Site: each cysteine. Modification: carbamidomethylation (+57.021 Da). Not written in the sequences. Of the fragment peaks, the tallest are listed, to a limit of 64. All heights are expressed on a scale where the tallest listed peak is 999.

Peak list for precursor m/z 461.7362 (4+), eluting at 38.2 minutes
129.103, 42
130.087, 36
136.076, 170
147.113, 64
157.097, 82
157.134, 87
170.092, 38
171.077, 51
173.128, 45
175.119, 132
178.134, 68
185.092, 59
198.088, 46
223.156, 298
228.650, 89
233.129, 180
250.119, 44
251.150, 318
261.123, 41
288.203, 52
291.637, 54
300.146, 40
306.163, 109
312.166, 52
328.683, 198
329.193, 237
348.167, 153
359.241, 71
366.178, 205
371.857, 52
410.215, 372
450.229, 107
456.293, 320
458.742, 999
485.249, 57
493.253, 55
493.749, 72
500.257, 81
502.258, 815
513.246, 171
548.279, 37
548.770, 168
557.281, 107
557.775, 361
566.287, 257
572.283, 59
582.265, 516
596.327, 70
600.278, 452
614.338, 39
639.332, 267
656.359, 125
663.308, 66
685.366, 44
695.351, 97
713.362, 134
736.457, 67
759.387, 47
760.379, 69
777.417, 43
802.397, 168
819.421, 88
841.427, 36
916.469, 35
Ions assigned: imm Y = 136.076; int SP-CO = 157.097; y1 = 175.119; int SP = 185.092; a2 = 223.156; int PY-CO = 233.129; b2 = 251.150; int PY = 261.123; b5-H2O^2 = 291.637; y9^3 = 306.163; y3-NH3 = 312.166; y7^2 = 328.683; y3 = 329.193; b3-H2O = 348.167; b3 = 366.178; y8^2 = 410.215; y9-NH3^2 = 450.229; y9^2 = 458.742; a4 = 485.249; y10-H2O^2 = 493.253; y10-NH3^2 = 493.749; y10^2 = 502.258; b4 = 513.246; y11-NH3^2 = 557.775; y11^2 = 566.287; a5 = 572.283; b5-H2O = 582.265; b5 = 600.278; y7-NH3 = 639.332; y7 = 656.359; a6 = 685.366; b6-H2O = 695.351; b6 = 713.362; y8-NH3 = 802.397; y8 = 819.421; b7 = 841.427; y9 = 916.469
Match: HIDFSLQSPYGGGRPGR
How sure: 99%
Modifications: none
Mass error: +1.7 ppm
Backbone bonds with an ion: 11 of 16
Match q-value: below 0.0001
Order not fixed by the main ion series: H1-I2, G11-R14, P15-G16

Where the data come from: The digestion used trypsin. The peptide ions were fragmented by HCD.